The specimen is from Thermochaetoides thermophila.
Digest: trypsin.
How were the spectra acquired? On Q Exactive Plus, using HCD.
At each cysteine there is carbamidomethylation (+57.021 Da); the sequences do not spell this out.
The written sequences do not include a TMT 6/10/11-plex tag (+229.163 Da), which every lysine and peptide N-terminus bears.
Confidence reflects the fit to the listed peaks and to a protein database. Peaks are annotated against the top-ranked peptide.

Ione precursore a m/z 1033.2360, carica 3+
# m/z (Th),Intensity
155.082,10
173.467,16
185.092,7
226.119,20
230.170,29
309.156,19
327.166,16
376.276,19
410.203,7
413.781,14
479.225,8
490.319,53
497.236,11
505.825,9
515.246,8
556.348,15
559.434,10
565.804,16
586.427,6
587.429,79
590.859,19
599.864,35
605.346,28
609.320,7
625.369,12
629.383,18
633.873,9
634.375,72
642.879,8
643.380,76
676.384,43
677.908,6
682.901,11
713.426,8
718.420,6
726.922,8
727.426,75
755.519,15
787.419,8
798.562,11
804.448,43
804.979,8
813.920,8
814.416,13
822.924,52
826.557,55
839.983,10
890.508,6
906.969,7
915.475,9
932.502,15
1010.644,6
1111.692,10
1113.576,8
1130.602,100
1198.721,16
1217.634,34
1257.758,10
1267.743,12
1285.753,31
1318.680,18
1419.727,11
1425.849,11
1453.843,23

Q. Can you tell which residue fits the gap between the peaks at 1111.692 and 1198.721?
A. Measured gap 87.029 versus residue mass 87.032: a match to serine (S).

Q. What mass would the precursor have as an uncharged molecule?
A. 3096.686 Da, which is the difference m/z − 1.00728 multiplied by 3.

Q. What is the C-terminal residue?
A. Lysine (K)

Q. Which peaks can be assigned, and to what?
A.
y1 376.276
y2 490.319
y3 605.346
y4 676.384
y5 804.448
y6 932.502
y8 1130.602
y8++ 565.804
y9 1217.634
y9++ 609.320
y10 1318.680
y11 1419.727
y14++ 822.924
y16++ 906.969
b1 587.429
b3 755.519
b4 826.557
b4++ 413.781
b6 1010.644
b6++ 505.825
b7 1111.692
b7++ 556.348
b8 1198.721
b8++ 599.864
b9 1285.753
b9++ 643.380
b11 1453.843
b11++ 727.426
b14++ 839.983
b15++ 890.508
y5-NH3 787.419
y6-NH3 915.475
y8-NH3 1113.576
y14-H2O++ 813.920
y14-NH3++ 814.416
b8-H2O++ 590.859
b9-H2O 1267.743
b9-H2O++ 634.375
b10-H2O++ 682.901
b11-H2O++ 718.420
a1 559.434
a4 798.562
a9 1257.758
a11 1425.849
internal-PG 155.082
internal-PS 185.092
internal-APG 226.119
internal-PTQ-H2O 309.156
internal-PTQ 327.166
internal-PGATTS 515.246
whole tag 230.170

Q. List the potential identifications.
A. KPAAPSTSSPAPGATTSPTQQADNK
Estimated probability: 90%

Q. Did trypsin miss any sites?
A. The peptide contains none.

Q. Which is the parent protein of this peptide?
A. Uncharacterized protein (CTHT_0001800, G0RZ59, Chaetomium thermophilum), residues 294 to 318.